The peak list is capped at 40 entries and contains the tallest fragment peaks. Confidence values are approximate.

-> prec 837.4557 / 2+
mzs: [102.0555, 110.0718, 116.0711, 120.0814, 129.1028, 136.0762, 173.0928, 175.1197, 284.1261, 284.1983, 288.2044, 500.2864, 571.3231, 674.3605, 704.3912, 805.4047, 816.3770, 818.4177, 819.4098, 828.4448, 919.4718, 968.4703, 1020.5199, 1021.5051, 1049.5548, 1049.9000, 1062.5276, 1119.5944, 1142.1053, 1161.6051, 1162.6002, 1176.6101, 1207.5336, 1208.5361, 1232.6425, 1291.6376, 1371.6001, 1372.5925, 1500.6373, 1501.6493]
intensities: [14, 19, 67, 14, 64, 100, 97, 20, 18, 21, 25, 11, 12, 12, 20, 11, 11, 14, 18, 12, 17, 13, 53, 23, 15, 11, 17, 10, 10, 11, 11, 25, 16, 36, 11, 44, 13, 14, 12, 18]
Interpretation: LGLVDGVTTNPTLMSR (near certain, 99%)
PTMs: none
Molecular formula: C71H124N20O24S
Intensity explained: 23%
Bonds covered: 8 of 15
Source protein: Transaldolase, putative (DVU_1658, Q72BH8)
Residues: 19-34
Residues the ladder does not order: L1-L3, N10-S15
Annotated peaks: 175.1197 (y1); 284.1983 (b3); 818.4177 (y7); 828.4448 (p-H2O 2+); 919.4718 (y8); 1020.5199 (y9); 1119.5944 (y10); 1176.6101 (y11); 1291.6376 (y12)

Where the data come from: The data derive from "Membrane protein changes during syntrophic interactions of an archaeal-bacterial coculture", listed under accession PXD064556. Species listed for the study: Nitratidesulfovibrio vulgaris str. Hildenborough and Methanococcus maripaludis S2. Digestion was done with trypsin. Note that the data were acquired on Orbitrap Exploris 480 with HCD fragmentation.